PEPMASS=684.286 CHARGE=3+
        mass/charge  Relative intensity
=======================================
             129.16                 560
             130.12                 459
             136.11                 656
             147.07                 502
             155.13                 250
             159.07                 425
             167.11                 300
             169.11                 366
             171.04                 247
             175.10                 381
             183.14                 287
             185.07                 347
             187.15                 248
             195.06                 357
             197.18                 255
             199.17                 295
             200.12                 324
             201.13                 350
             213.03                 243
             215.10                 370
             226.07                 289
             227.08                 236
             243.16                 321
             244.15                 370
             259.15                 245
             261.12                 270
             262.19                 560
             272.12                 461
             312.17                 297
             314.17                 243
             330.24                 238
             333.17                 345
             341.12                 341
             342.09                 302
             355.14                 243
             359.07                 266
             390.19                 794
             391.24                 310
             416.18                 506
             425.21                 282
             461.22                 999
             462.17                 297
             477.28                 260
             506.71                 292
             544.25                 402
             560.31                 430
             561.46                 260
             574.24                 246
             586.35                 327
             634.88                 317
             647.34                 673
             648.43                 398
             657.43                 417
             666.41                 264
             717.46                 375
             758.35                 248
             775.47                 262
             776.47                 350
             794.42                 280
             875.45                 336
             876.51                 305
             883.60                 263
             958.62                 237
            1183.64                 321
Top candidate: LESLYS(ph)DEEEESVAGADK
Confidence in the match: 0.65
Alternative assignments: LES(ph)LYSDEEEESVAGADK 0.30
The fragments leave the site open.
Protein: Solute carrier family 12 member 4 (Slc12a4, Q9JIS8) | Residues: 962-979 | Observed mass: 2049.836 Da
Labelled peaks for the first candidate:
y_1: 147.07
y_2: 262.19
y_3: 333.17
y_3++: 167.11
y_4: 390.19
y_5: 461.22
y_6: 560.31
y_7: 647.34
y_8: 776.47
b_2: 243.16
b_3: 330.24
y_8-H2O: 758.35
b_3-H2O: 312.17
b_4-H2O: 425.21
a_2: 215.10
imm. Y: 136.11
y_5 13C: 462.17

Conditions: Organism: Mus musculus. Instrument of acquisition: Orbitrap Fusion Lumos. Low-resolution MS/MS; allow 0.5 m/z on fragment masses.